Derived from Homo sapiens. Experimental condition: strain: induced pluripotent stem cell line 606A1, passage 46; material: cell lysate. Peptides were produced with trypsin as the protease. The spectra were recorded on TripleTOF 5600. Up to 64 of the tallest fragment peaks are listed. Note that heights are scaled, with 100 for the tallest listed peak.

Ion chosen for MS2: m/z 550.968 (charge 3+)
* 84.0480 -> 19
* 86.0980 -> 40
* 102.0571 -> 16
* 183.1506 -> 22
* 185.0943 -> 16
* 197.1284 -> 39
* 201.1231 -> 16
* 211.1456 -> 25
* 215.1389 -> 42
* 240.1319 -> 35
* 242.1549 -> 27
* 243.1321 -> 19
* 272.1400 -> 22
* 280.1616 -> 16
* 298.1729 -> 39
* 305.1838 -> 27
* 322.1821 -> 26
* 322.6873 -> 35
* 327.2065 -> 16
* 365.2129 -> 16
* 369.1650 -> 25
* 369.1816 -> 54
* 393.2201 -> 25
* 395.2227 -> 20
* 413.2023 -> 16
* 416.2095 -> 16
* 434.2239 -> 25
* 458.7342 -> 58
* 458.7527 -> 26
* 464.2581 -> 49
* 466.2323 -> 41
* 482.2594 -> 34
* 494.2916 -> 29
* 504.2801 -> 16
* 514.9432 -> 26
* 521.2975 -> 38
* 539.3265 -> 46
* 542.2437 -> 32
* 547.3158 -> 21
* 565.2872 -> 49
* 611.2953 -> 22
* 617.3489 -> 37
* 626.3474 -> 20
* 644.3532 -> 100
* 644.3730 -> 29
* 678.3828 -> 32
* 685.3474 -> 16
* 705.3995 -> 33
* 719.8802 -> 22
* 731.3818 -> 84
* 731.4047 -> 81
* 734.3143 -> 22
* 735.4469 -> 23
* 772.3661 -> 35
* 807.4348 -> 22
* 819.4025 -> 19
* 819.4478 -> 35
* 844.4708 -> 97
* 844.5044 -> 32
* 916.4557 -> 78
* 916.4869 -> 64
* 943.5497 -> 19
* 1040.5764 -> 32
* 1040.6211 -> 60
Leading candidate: ELPAAEPVLSPLEGTK, very high, 99%
PTMs: none
Theoretical neutral mass: 1649.8876 Da
Explained intensity: 35%
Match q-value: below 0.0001
Neutral mass: 1649.882 Da
Residues whose order the peaks leave open: E1-L2, P3-A5, G14-K16
Marked peaks:
L/I immonium: 86.0980
a2: 215.1389
b2: 243.1321
y3: 305.1838
b3-H2O: 322.1821
y6(2+): 322.6873
b4-H2O: 393.2201
y4-H2O: 416.2095
y4: 434.2239
b5-H2O: 464.2581
internal-PAAEP: 466.2323
b5: 482.2594
y5: 547.3158
b6: 611.2953
y6-H2O: 626.3474
y6: 644.3532
y7: 731.4047
b8: 807.4348
y8: 844.4708
y9: 943.5497